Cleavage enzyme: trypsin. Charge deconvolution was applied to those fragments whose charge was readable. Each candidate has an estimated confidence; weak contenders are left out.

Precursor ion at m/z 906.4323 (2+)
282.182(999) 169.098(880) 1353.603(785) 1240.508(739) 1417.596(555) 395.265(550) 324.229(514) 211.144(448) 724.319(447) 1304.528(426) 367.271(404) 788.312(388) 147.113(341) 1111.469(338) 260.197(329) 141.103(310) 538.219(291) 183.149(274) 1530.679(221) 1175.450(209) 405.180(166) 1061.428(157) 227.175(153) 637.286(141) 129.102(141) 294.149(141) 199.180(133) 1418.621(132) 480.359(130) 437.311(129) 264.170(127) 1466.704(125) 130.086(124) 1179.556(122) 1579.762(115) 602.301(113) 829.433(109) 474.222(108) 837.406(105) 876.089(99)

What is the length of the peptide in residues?
Its length is 15 residues.

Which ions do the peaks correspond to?
282.182	b3
169.098	b2
1353.603	y11-64
1240.508	y10-64
1417.596	y11
395.265	b4
324.229	internal PLL
211.144	internal PL
724.319	y6-64
1304.528	y10
367.271	a4
788.312	y6
147.113	y1
1111.469	y9-64
141.103	a2
538.219	y4
183.149	internal PL-28
1530.679	y12
405.180	y3-18
1061.428	y8
227.175	internal LL
637.286	y5-64
129.102	y1-18
294.149	y2
199.180	internal LL-28
437.311	internal PLLL
264.170	b3-18
130.086	y1-17
1579.762	y13-64
474.222	y4-64
837.406	y7-64

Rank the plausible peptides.
- APLLLENC(+57.02)LSYDEM(+15.99)K (very high, 99%)

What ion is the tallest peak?
The peak at m/z 282.182 is b3: the first 3 residues (APL), charge 1+.